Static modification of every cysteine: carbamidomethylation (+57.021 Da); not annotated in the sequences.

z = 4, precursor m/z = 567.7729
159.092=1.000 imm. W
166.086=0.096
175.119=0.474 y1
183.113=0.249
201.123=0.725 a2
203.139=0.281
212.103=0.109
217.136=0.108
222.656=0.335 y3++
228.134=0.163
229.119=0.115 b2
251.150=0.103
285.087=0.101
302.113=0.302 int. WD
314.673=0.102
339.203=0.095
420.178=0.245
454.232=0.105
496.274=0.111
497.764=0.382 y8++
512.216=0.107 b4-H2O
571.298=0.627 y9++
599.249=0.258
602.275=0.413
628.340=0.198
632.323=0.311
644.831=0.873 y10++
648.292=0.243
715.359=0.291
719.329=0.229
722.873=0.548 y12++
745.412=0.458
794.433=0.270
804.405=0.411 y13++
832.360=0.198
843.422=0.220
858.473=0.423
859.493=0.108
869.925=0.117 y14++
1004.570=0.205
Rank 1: EVWDMYGVFFSNHPDLRR [confident]
Modified residues: none
Elemental formula: C104H146N28O28S
Monoisotopic mass: 2267.0582 Da
Observed mass: 2267.062 Da

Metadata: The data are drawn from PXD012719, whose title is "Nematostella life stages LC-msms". Sampled organism(s): Nematostella vectensis. For digestion, trypsin was used. Measured on Q Exactive (HCD).